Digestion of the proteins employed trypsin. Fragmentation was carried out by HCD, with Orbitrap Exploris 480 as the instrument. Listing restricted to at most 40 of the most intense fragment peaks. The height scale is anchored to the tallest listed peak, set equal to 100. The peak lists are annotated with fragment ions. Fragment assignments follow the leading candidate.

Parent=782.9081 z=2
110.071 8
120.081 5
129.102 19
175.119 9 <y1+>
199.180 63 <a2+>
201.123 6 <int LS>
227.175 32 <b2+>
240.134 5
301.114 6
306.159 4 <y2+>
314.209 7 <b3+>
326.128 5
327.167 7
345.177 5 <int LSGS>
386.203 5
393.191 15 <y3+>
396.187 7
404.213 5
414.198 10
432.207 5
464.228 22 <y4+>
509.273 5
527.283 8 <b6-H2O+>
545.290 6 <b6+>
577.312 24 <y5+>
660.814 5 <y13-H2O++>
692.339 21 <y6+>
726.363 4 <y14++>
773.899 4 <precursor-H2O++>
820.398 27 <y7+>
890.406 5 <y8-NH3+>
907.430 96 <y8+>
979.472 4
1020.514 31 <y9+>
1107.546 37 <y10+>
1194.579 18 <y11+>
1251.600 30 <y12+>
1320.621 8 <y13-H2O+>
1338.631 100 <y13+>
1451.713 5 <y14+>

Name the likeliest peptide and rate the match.
ILSGSSLSQDIASMR, confident, 99%

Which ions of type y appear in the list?
y1, y2, y3, y4, y5, y6, y7, y8, y9, y10, y11, y12, y13 and y14.

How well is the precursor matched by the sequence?
theoretical_mz=782.9036; error=+5.7 ppm.

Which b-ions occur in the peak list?
b2, b3 and b6.